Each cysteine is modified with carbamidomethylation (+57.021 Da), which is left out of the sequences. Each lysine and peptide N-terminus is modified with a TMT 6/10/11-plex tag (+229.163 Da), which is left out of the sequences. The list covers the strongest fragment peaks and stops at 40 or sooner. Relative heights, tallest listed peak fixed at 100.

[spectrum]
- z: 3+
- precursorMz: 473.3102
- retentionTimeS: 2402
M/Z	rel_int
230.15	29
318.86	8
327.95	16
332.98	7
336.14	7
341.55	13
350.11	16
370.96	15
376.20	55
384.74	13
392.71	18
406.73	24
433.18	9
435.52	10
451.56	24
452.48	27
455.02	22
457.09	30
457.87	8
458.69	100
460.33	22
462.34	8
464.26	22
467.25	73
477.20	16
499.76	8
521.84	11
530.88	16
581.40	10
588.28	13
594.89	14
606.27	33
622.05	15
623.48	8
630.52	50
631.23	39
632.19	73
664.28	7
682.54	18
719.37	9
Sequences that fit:
- RIVTLETK | 0.99
Modified residues: only the fixed ones
Formula: C58[13C]8H118N14[15N]2O17
Monoisotopic mass: 1416.9070 Da
Cleavages seen: 5 of 7
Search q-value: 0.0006
Measured neutral mass: 1416.909 Da
Order taken from the database: R1-I2, V3-T4
Fragment ions:
  350.11 b4^2
  376.20 y1
  406.73 b5^2
  460.33 y6^2
  462.34 b6-H2O^2
  467.25 parent-H2O^3
  477.20 y2
  521.84 b7^2
  581.40 b3-NH3
  588.28 y3-H2O
  606.27 y3
  719.37 y4

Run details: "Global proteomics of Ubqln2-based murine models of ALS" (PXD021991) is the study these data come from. Species in the dataset: Homo sapiens and Mus musculus. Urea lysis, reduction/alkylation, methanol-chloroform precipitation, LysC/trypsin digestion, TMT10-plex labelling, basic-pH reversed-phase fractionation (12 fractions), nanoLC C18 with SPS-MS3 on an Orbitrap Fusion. Conditions of this sample: material: hippocampus; tmt channels: Ubqln2 knockout and wild type littermates mixed; method: TMT10-plex SPS-MS3, Orbitrap Fusion; fraction: 2. Digest: trypsin. Method used for fragmentation: CID. Fragment masses are of low resolution, good to about 0.5 m/z.